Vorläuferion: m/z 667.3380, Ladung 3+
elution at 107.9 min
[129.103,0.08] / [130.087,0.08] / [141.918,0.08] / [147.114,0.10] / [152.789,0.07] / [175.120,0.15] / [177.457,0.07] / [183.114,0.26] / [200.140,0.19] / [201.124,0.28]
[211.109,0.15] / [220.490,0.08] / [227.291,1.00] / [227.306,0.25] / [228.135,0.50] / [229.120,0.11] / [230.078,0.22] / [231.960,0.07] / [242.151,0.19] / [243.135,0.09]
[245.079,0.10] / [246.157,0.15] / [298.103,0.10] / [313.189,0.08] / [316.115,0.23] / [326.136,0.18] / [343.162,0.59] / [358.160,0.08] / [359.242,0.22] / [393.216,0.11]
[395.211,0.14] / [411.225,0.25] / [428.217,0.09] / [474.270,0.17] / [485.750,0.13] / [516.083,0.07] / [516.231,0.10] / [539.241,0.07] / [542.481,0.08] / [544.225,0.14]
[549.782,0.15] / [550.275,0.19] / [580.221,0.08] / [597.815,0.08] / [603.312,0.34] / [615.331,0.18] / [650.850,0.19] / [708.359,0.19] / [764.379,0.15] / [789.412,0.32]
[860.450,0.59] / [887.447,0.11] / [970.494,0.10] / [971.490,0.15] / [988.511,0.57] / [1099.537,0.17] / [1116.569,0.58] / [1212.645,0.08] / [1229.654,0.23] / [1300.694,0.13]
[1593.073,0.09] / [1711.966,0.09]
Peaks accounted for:
m/z 175.120: y1
m/z 200.140: a2
m/z 201.124: int DL-CO
m/z 211.109: b2-NH3
m/z 228.135: b2
m/z 229.120: int DL
m/z 230.078: int ND
m/z 242.151: int LQ
m/z 243.135: int LE
m/z 245.079: int ED
m/z 246.157: y2
m/z 298.103: int EDA-H2O
m/z 313.189: int ALQ
m/z 316.115: int EDA
m/z 326.136: b3-NH3
m/z 343.162: b3
m/z 358.160: int DLE
m/z 359.242: y3
m/z 395.211: y6 2+
m/z 428.217: int DALQ
m/z 474.270: y4
m/z 485.750: y8-H2O 2+
m/z 549.782: y9-H2O 2+
m/z 550.275: y9-NH3 2+
m/z 603.312: y5
m/z 615.331: y10 2+
m/z 650.850: y11 2+
m/z 708.359: y12 2+
m/z 789.412: y6
m/z 860.450: y7
m/z 970.494: y8-H2O
m/z 971.490: y8-NH3
m/z 988.511: y8
m/z 1099.537: y9-NH3
m/z 1116.569: y9
m/z 1229.654: y10
m/z 1300.694: y11
Possible identities:
1. LNDLEDALQQAK[+58.0055]EDLAR (prob. 75%)
2. something else (prob. 25%)
Precursor neutral mass: 1998.992 Da

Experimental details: The biological source of the sample is Arabidopsis thaliana. Sample details: strain: Col-0; material: seedlings, 7-day-old; extract: streptavidin pull-down of biotinylated proteins, on-bead trypsin digest. The proteins underwent trypsin digestion. Spectra from Orbitrap Exploris 480, fragmentation method HCD.